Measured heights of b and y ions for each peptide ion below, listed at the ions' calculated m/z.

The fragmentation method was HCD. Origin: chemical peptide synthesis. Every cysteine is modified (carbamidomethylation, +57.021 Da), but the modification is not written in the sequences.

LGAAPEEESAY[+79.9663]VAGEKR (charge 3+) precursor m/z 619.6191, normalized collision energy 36
```text
1) 171.113 859 <b2>
2) 175.119 260 <y1>
3) 242.150 999 <b3>
4) 245.143 30 <y4++>
5) 280.661 70 <y5++>
6) 303.214 350 <y2>
7) 313.187 100 <b4>
8) 330.195 20 <y6++>
9) 432.257 60 <y3>
10) 451.710 50 <y7++>
11) 487.229 70 <y8++>
12) 489.278 410 <y4>
13) 530.745 140 <y9++>
14) 560.315 569 <y5>
15) 595.266 40 <y10++>
16) 659.383 390 <y6>
17) 659.787 90 <y11++>
18) 772.835 589 <y13++>
19) 808.354 80 <y14++>
20) 872.383 20 <y16++>
21) 902.413 300 <y7>
22) 955.437 20 <b10>
23) 973.450 250 <y8>
24) 1060.482 509 <y9>
25) 1189.525 140 <y10>
26) 1318.568 110 <y11>
27) 1447.610 40 <y12>
28) 1544.663 20 <y13>
```

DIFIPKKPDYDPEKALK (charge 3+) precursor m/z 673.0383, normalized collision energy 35
```text
1) 147.113 272 <y1>
2) 229.118 999 <b2>
3) 260.197 136 <y2>
4) 331.234 159 <y3>
5) 343.216 91 <y6++>
6) 376.187 659 <b3>
7) 459.329 114 <y4>
8) 489.271 23 <b4>
9) 588.301 68 <y10++>
10) 652.348 227 <y11++>
11) 685.424 522 <y6>
12) 716.396 45 <y12++>
13) 764.922 477 <y13++>
14) 800.451 45 <y7>
15) 821.464 68 <y14++>
16) 894.998 68 <y15++>
17) 963.515 68 <y8>
18) 1175.594 363 <y10>
```

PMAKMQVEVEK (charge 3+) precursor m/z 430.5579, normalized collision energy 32
```text
1) 147.113 999 <y1>
2) 229.101 230 <b2>
3) 276.155 460 <y2>
4) 300.138 200 <b3>
5) 302.171 100 <y5++>
6) 344.169 40 <b6++>
7) 375.224 450 <y3>
8) 393.704 140 <b7++>
9) 428.233 110 <b4>
10) 458.225 230 <b8++>
11) 495.768 579 <y8++>
12) 504.266 430 <y4>
13) 507.759 40 <b9++>
14) 531.287 579 <y9++>
15) 559.273 40 <b5>
16) 596.807 529 <y10++>
17) 603.335 549 <y5>
18) 687.332 210 <b6>
19) 731.393 390 <y6>
20) 786.400 170 <b7>
21) 862.434 979 <y7>
22) 915.443 250 <b8>
23) 990.529 230 <y8>
24) 1061.566 110 <y9>
```

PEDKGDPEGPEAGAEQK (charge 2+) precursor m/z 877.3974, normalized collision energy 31
```text
1) 147.113 30 <y1>
2) 227.103 100 <b2>
3) 275.171 110 <y2>
4) 342.130 160 <b3>
5) 404.214 40 <y3>
6) 470.225 180 <b4>
7) 475.251 40 <y4>
8) 527.246 90 <b5>
9) 532.273 150 <y5>
10) 576.246 10 <b11++>
11) 603.310 140 <y6>
12) 611.765 10 <b12++>
13) 640.276 10 <b13++>
14) 642.273 999 <b6>
15) 675.794 10 <b14++>
16) 706.836 140 <y14++>
17) 739.326 20 <b7>
18) 740.315 60 <b15++>
19) 764.350 240 <y15++>
20) 804.345 90 <b16++>
21) 828.871 50 <y16++>
22) 829.405 140 <y8>
23) 868.368 350 <b8>
24) 886.427 270 <y9>
25) 925.390 80 <b9>
26) 1015.469 30 <y10>
27) 1112.522 999 <y11>
28) 1151.485 60 <b11>
29) 1222.522 60 <b12>
30) 1227.549 60 <y12>
31) 1279.544 20 <b13>
32) 1284.570 160 <y13>
33) 1350.581 40 <b14>
34) 1412.665 20 <y14>
35) 1479.623 60 <b15>
36) 1527.692 10 <y15>
```

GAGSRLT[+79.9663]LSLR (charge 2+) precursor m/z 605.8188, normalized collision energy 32
```text
1) 129.066 120 <b2>
2) 175.119 999 <y1>
3) 273.119 90 <b4>
4) 288.203 220 <y2>
5) 375.235 350 <y3>
6) 429.220 210 <b5>
7) 488.319 909 <y4>
8) 542.305 350 <b6>
9) 723.319 100 <b7>
10) 836.403 70 <b8>
```

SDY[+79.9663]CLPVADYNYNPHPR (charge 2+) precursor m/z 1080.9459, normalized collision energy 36
```text
1) 175.119 140 <y1>
2) 203.066 70 <b2>
3) 272.172 230 <y2>
4) 409.231 60 <y3>
5) 446.096 579 <b3>
6) 506.283 380 <y4>
7) 606.127 220 <b4>
8) 620.326 150 <y5>
9) 719.211 50 <b5>
10) 783.390 50 <y6>
11) 897.433 50 <y7>
12) 1060.496 420 <y8>
13) 1175.523 360 <y9>
14) 1246.560 420 <y10>
15) 1345.628 70 <y11>
16) 1442.681 999 <y12>
```

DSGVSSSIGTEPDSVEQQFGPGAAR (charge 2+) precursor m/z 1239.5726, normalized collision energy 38
```text
1) 175.119 439 <y1>
2) 203.066 154 <b2>
3) 246.156 220 <y2>
4) 260.088 340 <b3>
5) 317.193 99 <y3>
6) 359.156 494 <b4>
7) 374.215 88 <y4>
8) 446.188 362 <b5>
9) 471.267 626 <y5>
10) 528.289 999 <y6>
11) 533.220 44 <b6>
12) 620.252 88 <b7>
13) 675.357 604 <y7>
14) 803.416 373 <y8>
15) 931.474 615 <y9>
16) 1060.517 527 <y10>
17) 1159.585 154 <y11>
18) 1246.617 670 <y12>
19) 1458.697 680 <y14>
```

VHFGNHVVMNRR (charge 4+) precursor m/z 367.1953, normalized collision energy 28
```text
1) 175.119 430 <y1>
2) 237.135 460 <b2>
3) 304.505 200 <y7+++>
4) 338.190 999 <y5++>
5) 342.519 60 <y8+++>
6) 346.667 90 <b6++>
7) 361.526 370 <y9+++>
8) 387.724 779 <y6++>
9) 410.549 599 <y10+++>
10) 456.253 549 <y7++>
11) 513.275 210 <y8++>
12) 541.785 749 <y9++>
13) 555.267 100 <b5>
14) 615.320 430 <y10++>
15) 692.326 100 <b6>
```

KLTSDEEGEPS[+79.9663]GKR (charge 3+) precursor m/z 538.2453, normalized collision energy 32
```text
1) 175.119 200 <y1>
2) 242.186 170 <b2>
3) 312.647 999 <y5++>
4) 343.234 120 <b3>
5) 360.235 120 <y3>
6) 402.193 90 <b7++>
7) 405.679 90 <y7++>
8) 430.266 60 <b4>
9) 430.703 40 <b8++>
10) 543.751 40 <b10++>
11) 545.293 350 <b5>
12) 624.286 270 <y5>
13) 635.751 50 <y11++>
14) 674.336 589 <b6>
15) 686.275 80 <y12++>
16) 742.817 80 <y13++>
17) 803.378 360 <b7>
18) 810.351 160 <y7>
19) 860.400 829 <b8>
20) 989.442 699 <b9>
```